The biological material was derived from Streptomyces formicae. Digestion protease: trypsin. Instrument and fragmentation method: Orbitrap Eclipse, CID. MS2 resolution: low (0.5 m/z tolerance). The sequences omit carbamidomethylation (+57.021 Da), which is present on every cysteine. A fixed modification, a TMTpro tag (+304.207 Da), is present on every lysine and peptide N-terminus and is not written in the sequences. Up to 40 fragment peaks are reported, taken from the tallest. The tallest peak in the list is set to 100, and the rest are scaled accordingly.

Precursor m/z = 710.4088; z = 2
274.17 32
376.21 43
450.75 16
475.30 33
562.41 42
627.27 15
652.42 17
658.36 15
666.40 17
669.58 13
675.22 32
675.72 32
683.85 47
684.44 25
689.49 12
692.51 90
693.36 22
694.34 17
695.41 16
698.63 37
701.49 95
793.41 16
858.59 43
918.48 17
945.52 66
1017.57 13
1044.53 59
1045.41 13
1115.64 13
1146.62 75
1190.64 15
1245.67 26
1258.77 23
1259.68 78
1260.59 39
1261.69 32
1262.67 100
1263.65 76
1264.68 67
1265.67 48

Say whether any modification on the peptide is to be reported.
The answer is no.

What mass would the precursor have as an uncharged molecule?
In daltons, 1418.803, from (m/z − 1.00728) × 2.

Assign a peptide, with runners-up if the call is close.
AVSPTSAVEVR [almost certain]

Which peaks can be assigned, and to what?
274.17 (y(2)), 376.21 (b(1)), 475.30 (b(2)), 562.41 (b(3)), 701.49 (parent-H2O^2), 858.59 (y(8)), 918.48 (b(7)), 945.52 (y(9)), 1017.57 (b(8)), 1044.53 (y(10)), 1045.41 (y(10) iso1), 1146.62 (b(9)), 1245.67 (b(10))

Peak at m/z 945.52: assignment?
m/z 945.52, ion y(9), the last 9 residues (SPTSAVEVR), charge 1+.